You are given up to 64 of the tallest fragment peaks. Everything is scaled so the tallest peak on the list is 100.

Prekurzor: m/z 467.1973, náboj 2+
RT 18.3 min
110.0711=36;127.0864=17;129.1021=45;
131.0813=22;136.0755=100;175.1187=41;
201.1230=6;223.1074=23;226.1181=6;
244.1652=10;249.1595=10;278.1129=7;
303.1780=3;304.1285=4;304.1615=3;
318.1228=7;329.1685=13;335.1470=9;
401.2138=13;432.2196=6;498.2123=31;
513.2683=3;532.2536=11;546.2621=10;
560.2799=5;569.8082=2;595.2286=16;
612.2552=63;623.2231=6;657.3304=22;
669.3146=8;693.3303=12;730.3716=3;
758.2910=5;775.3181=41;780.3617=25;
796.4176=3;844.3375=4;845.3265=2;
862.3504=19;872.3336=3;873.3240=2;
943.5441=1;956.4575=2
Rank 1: ASYNYC[Carbamidomethyl]R (99%)
Modifications: carbamidomethylation on C6 | Chemical formula: C39H56N12O13S | Mass error: -1.1 ppm | Matched intensity: 54% | Protein match: Putative ATP-dependent RNA helicase DHX57 (DHX57, Q6P158) | Position in protein: 1141-1147 | Organism: Homo sapiens | Neutral mass: 932.380 Da | Order taken from the database: none
Peak identities: [(136.0755, "Imm-Y"), (612.2552, "y(4)"), (775.3181, "y(5)"), (175.1187, "y(1)"), (498.2123, "y(3)"), (131.0813, "a(2)"), (862.3504, "y(6)"), (595.2286, "y(4)-NH3"), (335.1470, "y(2)"), (278.1129, "int. YN"), (318.1228, "y(2)-NH3"), (758.2910, "y(5)-NH3"), (844.3375, "y(6)-H2O"), (304.1285, "b(3)-H2O"), (845.3265, "y(6)-NH3")]

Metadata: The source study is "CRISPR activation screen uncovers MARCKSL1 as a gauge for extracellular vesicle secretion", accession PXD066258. The sample derives from Homo sapiens. Protease: trypsin. The experiment used HCD for fragmentation.